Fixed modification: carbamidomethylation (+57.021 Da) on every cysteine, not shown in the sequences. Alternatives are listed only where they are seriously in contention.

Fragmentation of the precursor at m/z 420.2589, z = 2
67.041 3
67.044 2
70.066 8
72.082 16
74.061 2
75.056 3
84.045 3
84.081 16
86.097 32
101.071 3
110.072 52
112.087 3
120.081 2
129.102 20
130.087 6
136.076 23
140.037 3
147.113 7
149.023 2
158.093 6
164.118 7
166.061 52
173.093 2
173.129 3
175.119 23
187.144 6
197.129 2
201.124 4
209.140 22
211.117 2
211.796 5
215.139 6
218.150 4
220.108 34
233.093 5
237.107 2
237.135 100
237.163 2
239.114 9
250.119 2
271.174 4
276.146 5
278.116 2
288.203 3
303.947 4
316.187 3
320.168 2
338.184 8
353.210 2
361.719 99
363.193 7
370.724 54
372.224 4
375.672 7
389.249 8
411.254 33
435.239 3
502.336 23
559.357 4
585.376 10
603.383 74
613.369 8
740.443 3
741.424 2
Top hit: VHTLTLR
Match confidence: near certain
Modifications: none | Elemental formula: C37H66N12O10 | Share of listed intensity explained: 69% | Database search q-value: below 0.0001 | Source protein: Titin (Ttn, A2ASS6) | Protein's organism: Mus musculus | Measured neutral mass: 838.503 Da
Fragment annotation: 175.119 y1 +R; 288.203 y2 +L; 389.249 y3 +T; 502.336 y4 +L; 603.383 y5 +T; 740.443 y6 +H; 370.724 y6++; 237.135 b2 +VH; 338.184 b3 +T; 158.093 y1-NH3; 271.174 y2-NH3; 372.224 y3-NH3; 585.376 y5-H2O; 361.719 y6-H2O++; 320.168 b3-H2O; 209.140 a2; 411.254 prec-H2O++; 187.144 internal TL-CO; 197.129 internal TL-H2O; 211.117 internal HT-CO; 215.139 internal TL; 239.114 internal HT; 316.187 internal TLT; 72.082 immonium V; 74.061 immonium T; 86.097 immonium L/I; 110.072 immonium H; 112.087 immonium R-NH3

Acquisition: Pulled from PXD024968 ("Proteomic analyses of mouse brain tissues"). Source species: Mus musculus. The sample was digested using trypsin. Spectra from Q Exactive HF, fragmentation method HCD.